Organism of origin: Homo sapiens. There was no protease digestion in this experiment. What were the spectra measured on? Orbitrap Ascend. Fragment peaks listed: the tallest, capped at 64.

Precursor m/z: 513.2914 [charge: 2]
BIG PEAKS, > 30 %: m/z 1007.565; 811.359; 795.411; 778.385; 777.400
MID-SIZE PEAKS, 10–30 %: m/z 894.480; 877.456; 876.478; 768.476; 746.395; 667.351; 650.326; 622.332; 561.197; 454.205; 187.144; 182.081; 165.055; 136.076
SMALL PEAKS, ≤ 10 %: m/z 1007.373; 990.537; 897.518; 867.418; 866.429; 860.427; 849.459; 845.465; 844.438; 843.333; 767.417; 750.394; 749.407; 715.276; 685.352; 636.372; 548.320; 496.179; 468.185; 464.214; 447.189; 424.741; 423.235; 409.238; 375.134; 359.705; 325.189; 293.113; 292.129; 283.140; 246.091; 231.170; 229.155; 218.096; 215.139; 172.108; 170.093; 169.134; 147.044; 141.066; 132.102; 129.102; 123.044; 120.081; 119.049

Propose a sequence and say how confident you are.
QEGRPVQVI
Confidence in the match: confident
Other contenders: n/a

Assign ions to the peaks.
b7-18 = 777.400 | b7-17 = 778.385 | b7 = 795.411 | b6-17 = 650.326 | b8 = 894.480 | y7 = 768.476 | b4-17 = 454.205 | b8-17 = 877.456 | b6 = 667.351 | y2 = 231.170 | y1 = 132.102 | y8 = 897.518 | int. PVQ = 325.189 | a7 = 767.417
Likely also present: NMEADPGQY [z=2] - y1 = 182.081 | b2 = 246.091 | b3 = 375.134 | y4 = 464.214 | b5 = 561.197 | b7 = 715.276 | b8 = 843.333